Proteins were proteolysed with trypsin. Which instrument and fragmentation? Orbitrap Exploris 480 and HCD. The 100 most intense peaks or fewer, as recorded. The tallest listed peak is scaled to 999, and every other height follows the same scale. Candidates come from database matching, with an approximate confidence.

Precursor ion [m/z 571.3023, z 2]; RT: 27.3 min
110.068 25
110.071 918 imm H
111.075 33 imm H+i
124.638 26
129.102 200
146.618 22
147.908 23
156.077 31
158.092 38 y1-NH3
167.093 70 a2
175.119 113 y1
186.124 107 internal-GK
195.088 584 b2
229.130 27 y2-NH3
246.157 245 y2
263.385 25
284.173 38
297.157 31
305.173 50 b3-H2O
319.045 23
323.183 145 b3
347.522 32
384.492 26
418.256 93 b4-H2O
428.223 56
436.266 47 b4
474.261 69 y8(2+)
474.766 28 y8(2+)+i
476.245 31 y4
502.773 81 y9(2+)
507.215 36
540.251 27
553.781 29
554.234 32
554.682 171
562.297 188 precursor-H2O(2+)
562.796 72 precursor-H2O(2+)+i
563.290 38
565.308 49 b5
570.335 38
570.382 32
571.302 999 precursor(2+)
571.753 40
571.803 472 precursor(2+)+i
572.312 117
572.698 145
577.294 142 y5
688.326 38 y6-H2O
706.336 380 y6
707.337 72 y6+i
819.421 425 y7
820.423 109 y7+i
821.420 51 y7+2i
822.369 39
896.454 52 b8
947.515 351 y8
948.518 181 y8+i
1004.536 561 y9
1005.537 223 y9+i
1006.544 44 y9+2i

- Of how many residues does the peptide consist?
  10 residues long.

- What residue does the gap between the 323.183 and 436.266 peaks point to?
  The residue matching the gap of 113.083 is leucine or isoleucine (L/I), residue mass 113.084.

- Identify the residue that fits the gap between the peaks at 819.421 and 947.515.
  The interval measures 128.094 and matches lysine (K), residue mass 128.095.

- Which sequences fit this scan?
  HGKIETTEAR
Estimated confidence: 0.99
Next best: none

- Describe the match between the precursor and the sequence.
  Expected m/z 571.3016; deviation +1.1 ppm.

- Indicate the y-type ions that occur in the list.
  y1, y2, y4, y5, y6, y7, y8 and y9.